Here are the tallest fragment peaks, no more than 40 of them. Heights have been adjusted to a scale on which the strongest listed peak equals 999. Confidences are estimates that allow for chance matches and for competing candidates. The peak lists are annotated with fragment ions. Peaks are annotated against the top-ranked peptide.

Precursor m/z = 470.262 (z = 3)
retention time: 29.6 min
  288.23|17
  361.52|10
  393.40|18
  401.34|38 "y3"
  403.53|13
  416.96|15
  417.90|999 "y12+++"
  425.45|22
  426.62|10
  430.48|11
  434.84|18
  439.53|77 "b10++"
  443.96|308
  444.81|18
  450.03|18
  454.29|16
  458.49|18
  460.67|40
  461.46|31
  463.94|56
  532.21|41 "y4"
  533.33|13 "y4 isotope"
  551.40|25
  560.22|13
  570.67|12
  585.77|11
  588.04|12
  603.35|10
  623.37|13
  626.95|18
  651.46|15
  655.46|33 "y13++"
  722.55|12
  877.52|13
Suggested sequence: VGLGHGN(deam)LGAMLLR
How sure: 85%
PTMs: deamidation on N7
Theoretical neutral mass: 1407.7657 Da
Share of listed intensity explained: 60%
Cleavages seen: 4 of 13
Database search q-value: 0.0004
From protein: GGGtGRT protein (B2M23_11425, A0AAC9W3C5)
Protein's organism: Eubacterium limosum
Neutral mass: 1407.764 Da

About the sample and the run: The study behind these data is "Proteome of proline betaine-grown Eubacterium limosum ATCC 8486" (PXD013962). Species of origin: Eubacterium limosum. The sample: strain: ATCC 8486; material: cells; medium: defined medium with 50 mM proline betaine; treatment: growth substrate proline betaine. The proteins underwent trypsin digestion. Spectrometer: Orbitrap Fusion. Fragments were measured at unit resolution, so match them within 0.5 m/z.